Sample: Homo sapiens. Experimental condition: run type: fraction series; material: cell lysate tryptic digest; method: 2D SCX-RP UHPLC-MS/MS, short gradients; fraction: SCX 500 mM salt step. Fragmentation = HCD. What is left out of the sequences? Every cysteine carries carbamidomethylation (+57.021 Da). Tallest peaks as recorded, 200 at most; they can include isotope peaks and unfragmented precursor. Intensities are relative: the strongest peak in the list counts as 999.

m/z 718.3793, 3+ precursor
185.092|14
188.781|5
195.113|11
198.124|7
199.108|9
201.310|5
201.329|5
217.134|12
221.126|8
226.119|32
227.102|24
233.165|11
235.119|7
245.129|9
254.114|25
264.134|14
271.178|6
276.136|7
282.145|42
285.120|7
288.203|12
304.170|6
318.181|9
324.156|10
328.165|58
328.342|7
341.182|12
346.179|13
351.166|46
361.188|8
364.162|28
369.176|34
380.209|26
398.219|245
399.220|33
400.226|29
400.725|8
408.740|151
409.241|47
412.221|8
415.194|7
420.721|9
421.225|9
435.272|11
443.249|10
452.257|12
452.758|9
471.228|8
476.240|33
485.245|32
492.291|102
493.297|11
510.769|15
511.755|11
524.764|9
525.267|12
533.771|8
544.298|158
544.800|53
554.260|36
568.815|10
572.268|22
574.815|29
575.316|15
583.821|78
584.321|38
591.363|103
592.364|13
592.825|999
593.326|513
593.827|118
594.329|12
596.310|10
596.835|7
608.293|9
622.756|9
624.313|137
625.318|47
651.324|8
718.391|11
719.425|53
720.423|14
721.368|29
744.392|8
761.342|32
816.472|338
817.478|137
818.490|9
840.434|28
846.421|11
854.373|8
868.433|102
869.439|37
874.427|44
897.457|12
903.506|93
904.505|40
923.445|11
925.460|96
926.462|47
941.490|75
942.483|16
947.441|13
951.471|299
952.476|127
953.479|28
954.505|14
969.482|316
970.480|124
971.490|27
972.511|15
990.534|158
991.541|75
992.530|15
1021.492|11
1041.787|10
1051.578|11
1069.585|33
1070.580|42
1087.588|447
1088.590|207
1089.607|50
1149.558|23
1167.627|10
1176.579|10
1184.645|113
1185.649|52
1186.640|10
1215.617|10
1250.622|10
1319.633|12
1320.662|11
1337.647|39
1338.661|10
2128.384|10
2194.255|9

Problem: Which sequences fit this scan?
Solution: FLHPEPFTPPSSPQVGFLR (very strong)

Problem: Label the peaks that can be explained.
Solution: 288.203 (y2) | 435.272 (y3) | 492.291 (y4) | 591.363 (y5) | 816.472 (y7) | 408.740 (y7^2) | 903.506 (y8) | 452.257 (y8^2) | 990.534 (y9) | 1087.588 (y10) | 544.298 (y10^2) | 1184.645 (y11) | 592.825 (y11^2) | 398.219 (b3) | 624.313 (b5) | 721.368 (b6) | 361.188 (b6^2) | 868.433 (b7) | 969.482 (b8) | 485.245 (b8^2) | 533.771 (b9^2) | 1250.622 (b11) | 1337.647 (b12) | 271.178 (y2-17) | 443.249 (y8-18^2) | 1069.585 (y10-18) | 1167.627 (y11-17) | 583.821 (y11-18^2) | 380.209 (b3-18) | 951.471 (b8-18) | 476.240 (b8-18^2) | 524.764 (b9-18^2) | 1319.633 (b12-18) | 233.165 (a2) | 840.434 (a7) | 941.490 (a8) | 185.092 (int(PS)) | 195.113 (int(PP)) | 198.124 (int(PQ-28)) | 199.108 (int(TP)) | 217.134 (int(PF-28)) | 226.119 (int(PQ)) | 227.102 (int(PE)) | 235.119 (int(HP)) | 245.129 (int(PF)) | 264.134 (int(PPS-18)) | 282.145 (int(PPS)) | 318.181 (int(GFL)) | 324.156 (int(PEP)) | 328.165 (int(PFT-18)) | 346.179 (int(PFT)) | 364.162 (int(HPE)) | 369.176 (int(PPSS)) | 412.221 (int(SPQV)) | 572.268 (int(PEPFT)) | 399.220 (b3 isotope) | 409.241 (y7^2 isotope) | 452.758 (y8^2 isotope) | 493.297 (y4 isotope) | 525.267 (b9-18^2 isotope) | 544.800 (y10^2 isotope) | 584.321 (y11-18^2 isotope) | 592.364 (y5 isotope) | 593.326 (y11^2 isotope) | 593.827 (y11^2 2nd isotope) | 594.329 (y11^2 3rd isotope) | 625.318 (b5 isotope) | 817.478 (y7 isotope) | 869.439 (b7 isotope) | 904.505 (y8 isotope) | 952.476 (b8-18 isotope) | 953.479 (b8-18 2nd isotope) | 970.480 (b8 isotope) | 971.490 (b8 2nd isotope) | 991.541 (y9 isotope) | 1070.580 (y10-18 isotope) | 1088.590 (y10 isotope) | 1185.649 (y11 isotope) | 1338.661 (b12 isotope)

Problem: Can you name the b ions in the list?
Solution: b3, b5, b6, b7, b8, b9, b11 and b12.

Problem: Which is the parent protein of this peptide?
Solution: Nucleolar protein 6 (NOL6, Q9H6R4), residues 884 to 902.

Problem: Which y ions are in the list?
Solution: y2, y3, y4, y5, y7, y8, y9, y10 and y11.